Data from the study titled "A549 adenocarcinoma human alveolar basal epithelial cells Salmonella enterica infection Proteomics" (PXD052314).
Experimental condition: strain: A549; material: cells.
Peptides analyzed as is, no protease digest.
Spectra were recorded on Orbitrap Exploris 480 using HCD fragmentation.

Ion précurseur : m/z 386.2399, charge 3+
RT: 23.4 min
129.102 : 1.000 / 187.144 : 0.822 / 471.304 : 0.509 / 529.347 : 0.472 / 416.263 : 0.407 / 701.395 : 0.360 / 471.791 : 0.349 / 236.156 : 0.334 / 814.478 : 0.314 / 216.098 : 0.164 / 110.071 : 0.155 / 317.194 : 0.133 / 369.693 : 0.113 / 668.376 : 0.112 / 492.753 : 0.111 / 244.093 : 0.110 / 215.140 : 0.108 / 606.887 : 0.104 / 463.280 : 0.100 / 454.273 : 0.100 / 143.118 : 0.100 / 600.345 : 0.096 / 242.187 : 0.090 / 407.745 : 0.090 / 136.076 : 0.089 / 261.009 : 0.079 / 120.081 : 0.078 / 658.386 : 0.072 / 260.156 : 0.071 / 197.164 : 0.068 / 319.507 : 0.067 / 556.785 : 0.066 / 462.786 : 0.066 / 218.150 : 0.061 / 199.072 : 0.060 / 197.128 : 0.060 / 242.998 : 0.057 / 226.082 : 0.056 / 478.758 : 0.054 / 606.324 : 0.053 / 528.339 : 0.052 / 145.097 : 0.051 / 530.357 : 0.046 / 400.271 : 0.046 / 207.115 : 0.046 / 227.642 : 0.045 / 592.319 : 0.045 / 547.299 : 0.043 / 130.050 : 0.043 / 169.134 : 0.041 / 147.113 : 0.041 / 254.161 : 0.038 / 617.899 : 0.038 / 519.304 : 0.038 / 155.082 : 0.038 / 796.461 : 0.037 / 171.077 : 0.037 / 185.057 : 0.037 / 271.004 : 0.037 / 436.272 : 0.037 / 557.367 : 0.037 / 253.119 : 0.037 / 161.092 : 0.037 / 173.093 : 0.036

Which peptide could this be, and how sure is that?
TLKLTEPRKA (confidence 99%)

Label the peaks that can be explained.
m/z 187.144: a2
m/z 471.304: y4
m/z 701.395: y6
m/z 471.791: y8(2+)
m/z 236.156: y4(2+)
m/z 814.478: y7
m/z 215.140: b2
m/z 463.280: y8-NH3(2+)
m/z 454.273: y4-NH3
m/z 600.345: y5
m/z 242.187: internal-LK
m/z 407.745: y7(2+)
m/z 462.786: y8-H2O(2+)
m/z 218.150: y2
m/z 197.128: b2-H2O
m/z 227.642: y4-NH3(2+)
m/z 254.161: internal-PR
m/z 796.461: y7-H2O
m/z 557.367: b5

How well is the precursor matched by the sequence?
Calculation gives m/z 386.2398, hence an error of +0.3 ppm.

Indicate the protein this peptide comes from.
PDZ domain-containing protein GIPC1 (GIPC1, O14908, Homo sapiens), residues 208 to 217.